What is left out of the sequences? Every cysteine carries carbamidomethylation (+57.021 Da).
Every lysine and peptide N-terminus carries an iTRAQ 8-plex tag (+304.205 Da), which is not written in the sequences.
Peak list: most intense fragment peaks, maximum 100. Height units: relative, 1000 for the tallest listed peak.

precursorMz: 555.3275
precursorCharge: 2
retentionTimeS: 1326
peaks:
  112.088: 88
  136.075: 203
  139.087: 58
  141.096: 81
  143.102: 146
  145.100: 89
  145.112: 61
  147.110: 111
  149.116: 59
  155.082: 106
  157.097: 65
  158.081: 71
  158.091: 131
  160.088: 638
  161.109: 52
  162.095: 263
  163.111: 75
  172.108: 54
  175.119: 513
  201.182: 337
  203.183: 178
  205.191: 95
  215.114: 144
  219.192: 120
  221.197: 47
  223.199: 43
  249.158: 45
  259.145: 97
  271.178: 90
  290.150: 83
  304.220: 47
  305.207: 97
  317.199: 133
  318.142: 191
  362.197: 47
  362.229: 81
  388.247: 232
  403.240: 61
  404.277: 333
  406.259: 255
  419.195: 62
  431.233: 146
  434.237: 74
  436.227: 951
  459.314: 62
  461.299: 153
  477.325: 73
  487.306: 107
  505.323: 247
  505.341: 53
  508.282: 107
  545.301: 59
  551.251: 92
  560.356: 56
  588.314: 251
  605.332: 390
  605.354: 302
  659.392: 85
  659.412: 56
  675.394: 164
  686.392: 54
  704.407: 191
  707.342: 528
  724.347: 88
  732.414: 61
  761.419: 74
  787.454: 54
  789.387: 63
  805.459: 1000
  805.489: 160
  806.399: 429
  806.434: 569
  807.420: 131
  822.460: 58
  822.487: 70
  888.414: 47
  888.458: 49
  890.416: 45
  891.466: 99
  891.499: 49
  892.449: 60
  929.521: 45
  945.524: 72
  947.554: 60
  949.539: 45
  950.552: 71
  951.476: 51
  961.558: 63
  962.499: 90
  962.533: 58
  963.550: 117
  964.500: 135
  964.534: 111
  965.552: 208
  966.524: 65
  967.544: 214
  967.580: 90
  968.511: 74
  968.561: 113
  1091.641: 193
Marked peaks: R-NH3 immonium 112.09, Y immonium 136.08, y1-NH3+ 158.09, y1+ 175.12, y2-NH3+ 271.18, b1+ 406.26, y3-NH3+ 434.24, a2+ 477.33, b2-H2O+ 487.31, b2+ 505.32, y4+ 508.28, y5-NH3+ 588.31, y5+ 605.33, b4+ 659.41, y6+ 704.41, b5+ 822.46
Proposed peptide: TVPGYLR
Assignment confidence: 0.99
Next best: none
Mods: only the fixed ones
Precursor error: -12.9 ppm
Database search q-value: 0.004
Protein's organism: Mus musculus
Measured neutral mass: 1108.640 Da

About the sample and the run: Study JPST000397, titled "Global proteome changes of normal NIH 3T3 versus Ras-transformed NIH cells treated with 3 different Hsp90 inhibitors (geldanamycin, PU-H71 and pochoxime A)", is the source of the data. Sample origin: Mus musculus. Experimental condition: material: cultured fibroblast cells; time: 24 h treatment; medium: DMEM with 10% fetal bovine serum; mixed in run: normal NIH-3T3 and Ras-transformed NIH-3T3 cells treated with vehicle (DMSO), geldanamycin, PU-H71 or pochoxime A. Protease for the digest: trypsin. Data acquired on TripleTOF 5600.